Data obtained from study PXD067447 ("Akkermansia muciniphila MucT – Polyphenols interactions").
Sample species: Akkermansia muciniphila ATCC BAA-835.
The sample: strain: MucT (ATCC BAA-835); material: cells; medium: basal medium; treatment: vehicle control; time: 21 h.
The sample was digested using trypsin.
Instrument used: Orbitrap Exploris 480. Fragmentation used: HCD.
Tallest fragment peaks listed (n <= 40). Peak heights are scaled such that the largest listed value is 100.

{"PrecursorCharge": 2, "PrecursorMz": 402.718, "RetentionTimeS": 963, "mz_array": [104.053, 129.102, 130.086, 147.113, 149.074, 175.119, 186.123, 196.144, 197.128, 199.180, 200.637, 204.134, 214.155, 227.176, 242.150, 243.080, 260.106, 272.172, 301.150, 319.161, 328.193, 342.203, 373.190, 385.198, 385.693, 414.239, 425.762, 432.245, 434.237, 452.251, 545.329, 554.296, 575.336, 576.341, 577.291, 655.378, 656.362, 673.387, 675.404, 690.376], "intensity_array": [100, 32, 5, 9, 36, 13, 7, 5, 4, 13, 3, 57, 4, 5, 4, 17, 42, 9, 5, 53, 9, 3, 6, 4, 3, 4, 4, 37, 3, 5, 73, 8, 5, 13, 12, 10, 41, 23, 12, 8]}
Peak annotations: 104.053 imm(M) | 129.102 y1-H2O | 130.086 y1-NH3 | 147.113 y1 | 186.123 y2-H2O | 199.180 internal II-CO | 204.134 y2 | 214.155 internal QI-CO | 227.176 internal II | 242.150 internal QI | 243.080 b2-NH3 | 260.106 b2 | 301.150 y3-H2O | 319.161 y3 | 328.193 y6-H2O++ | 342.203 internal IID | 373.190 b3 | 414.239 y4-H2O | 432.245 y4 | 545.329 y5 | 655.378 y6-H2O | 656.362 y6-NH3 | 673.387 y6
Best candidate: MQIIDGK, very strong, 99%
Formula: C34H61N9O11S
Calculated mass: 803.4211 Da
From protein: Bifunctional protein FolD (folD, B2UM17)
Protein's organism: Akkermansia muciniphila
Measured neutral mass: 803.421 Da
Stretches of unproven order: none